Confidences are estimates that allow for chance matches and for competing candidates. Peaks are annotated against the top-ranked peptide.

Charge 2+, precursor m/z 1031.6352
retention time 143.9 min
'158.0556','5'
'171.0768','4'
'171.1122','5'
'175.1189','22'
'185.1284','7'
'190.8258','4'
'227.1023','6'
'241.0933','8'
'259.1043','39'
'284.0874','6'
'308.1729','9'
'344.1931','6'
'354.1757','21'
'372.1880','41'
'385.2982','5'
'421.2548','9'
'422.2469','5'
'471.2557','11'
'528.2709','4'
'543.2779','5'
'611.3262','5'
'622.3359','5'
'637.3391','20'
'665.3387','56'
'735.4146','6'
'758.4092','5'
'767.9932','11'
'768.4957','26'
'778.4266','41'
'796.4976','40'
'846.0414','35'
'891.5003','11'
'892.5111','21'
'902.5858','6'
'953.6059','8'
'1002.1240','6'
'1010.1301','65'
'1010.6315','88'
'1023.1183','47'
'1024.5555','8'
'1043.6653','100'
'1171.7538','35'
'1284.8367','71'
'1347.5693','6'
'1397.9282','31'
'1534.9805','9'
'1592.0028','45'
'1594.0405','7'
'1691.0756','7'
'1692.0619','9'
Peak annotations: 175.1189 -> y1 | 1043.6653 -> y9 | 1171.7538 -> y10 | 1284.8367 -> y11 | 1397.9282 -> y12 | 1534.9805 -> y13 | 767.9932 -> y13²⁺ | 1592.0028 -> y14 | 796.4976 -> y14²⁺ | 1691.0756 -> y15 | 846.0414 -> y15²⁺ | 902.5858 -> y16²⁺ | 158.0556 -> b1 | 259.1043 -> b2 | 372.1880 -> b3 | 471.2557 -> b4 | 528.2709 -> b5 | 665.3387 -> b6 | 778.4266 -> b7 | 891.5003 -> b8 | 241.0933 -> b2-H2O | 354.1757 -> b3-H2O | 344.1931 -> a3 | 637.3391 -> a6 | 1023.1183 -> precursor-NH3²⁺ | 185.1284 -> int(AL) | 308.1729 -> int(GHI) | 421.2548 -> int(GHIL)
Leading candidate: [Carbamyl]-NTIVGHILKPTIFALLLR
Confidence: fairly confident
Modifications: carbamylation on the N-terminus | Chemical formula: C97H164N26O23 | Monoisotopic mass: 2061.2463 Da | Mass error: +4.6 ppm | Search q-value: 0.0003 | From protein: Uncharacterized protein (NEMVEDRAFT_v1g247592, A7SV43) | Position in protein: 764-781 | Measured neutral mass: 2061.256 Da | Order not shown by the fragments: P10-L17

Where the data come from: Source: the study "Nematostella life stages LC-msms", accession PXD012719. Organism: Nematostella vectensis. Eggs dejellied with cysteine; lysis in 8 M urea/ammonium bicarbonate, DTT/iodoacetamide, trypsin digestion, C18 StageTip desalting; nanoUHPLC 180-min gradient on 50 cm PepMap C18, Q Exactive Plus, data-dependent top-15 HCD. The protein sample was treated with trypsin for digestion. For these spectra the fragmentation method was HCD.